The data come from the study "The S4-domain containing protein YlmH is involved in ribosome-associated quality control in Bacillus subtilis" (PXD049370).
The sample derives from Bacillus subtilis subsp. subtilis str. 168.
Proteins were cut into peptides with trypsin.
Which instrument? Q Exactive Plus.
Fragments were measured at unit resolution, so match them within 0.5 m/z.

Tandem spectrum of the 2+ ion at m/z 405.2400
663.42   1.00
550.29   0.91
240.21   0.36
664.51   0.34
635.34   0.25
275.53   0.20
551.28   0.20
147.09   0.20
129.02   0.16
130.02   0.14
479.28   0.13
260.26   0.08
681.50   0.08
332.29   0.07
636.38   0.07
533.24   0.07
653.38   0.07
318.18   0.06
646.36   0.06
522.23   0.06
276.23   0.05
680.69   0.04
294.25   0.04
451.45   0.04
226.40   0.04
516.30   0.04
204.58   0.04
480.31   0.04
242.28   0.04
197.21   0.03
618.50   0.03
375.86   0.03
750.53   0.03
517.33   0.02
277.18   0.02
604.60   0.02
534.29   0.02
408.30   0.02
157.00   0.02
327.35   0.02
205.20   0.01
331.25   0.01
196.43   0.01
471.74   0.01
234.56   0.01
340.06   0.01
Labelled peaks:
| m/z | ion |
|---|---|
| 129.02 | a1 or y1-H2O |
| 147.09 | y1 |
| 240.21 | b4 2+ |
| 242.28 | y2-H2O |
| 260.26 | y2 |
| 276.23 | b2-H2O |
| 294.25 | b2 |
| 331.25 | y3 |
| 479.28 | b4 |
| 480.31 | b4 iso1 |
| 516.30 | y5 |
| 533.24 | b5-NH3 |
| 534.29 | b5-NH3 iso1 |
| 550.29 | b5 |
| 551.28 | b5 iso1 |
| 635.34 | a6 or y6-H2O |
| 646.36 | b6-NH3 |
| 653.38 | y6 |
| 663.42 | b6 |
| 664.51 | b6 iso1 |
Proposed peptide: RHNAAIK, probability 0.99
Theoretical neutral mass: 808.4668 Da
Error: -1.6 ppm
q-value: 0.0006
Taxon: Bacillus subtilis
Order not fixed by the main ion series: N3-A4